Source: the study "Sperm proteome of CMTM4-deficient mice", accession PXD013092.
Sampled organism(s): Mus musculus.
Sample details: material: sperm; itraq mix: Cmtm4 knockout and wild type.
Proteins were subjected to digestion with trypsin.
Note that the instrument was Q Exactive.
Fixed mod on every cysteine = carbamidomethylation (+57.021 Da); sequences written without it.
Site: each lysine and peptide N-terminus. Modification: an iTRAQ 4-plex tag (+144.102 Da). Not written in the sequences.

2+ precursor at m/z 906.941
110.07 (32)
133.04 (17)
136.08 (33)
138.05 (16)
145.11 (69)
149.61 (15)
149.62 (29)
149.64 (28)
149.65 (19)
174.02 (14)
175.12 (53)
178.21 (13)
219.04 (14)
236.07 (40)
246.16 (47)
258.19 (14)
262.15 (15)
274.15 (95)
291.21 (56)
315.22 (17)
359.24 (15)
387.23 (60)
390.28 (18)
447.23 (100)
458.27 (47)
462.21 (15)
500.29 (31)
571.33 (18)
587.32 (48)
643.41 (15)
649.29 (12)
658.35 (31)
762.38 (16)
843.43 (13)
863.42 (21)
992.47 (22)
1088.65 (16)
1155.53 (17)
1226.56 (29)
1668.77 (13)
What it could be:
  EIAEAYETLSDANSR: 0.99
Modified residues: only the fixed ones
Chemical formula: C73[13C]3H121N20[15N]O30
Explained intensity: 61%
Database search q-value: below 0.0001
Precursor neutral mass: 1811.867 Da
Stretches of unproven order: S10-D11, A12-N13
Marked peaks: 136.08 is imm Y, 145.11 is whole tag, 175.12 is y1, 246.16 is a1, 262.15 is y2, 274.15 is b1, 359.24 is a2, 387.23 is b2, 447.23 is y4, 458.27 is b3, 587.32 is b4, 649.29 is y6, 658.35 is b5, 762.38 is y7, 863.42 is y8, 992.47 is y9, 1155.53 is y10, 1226.56 is y11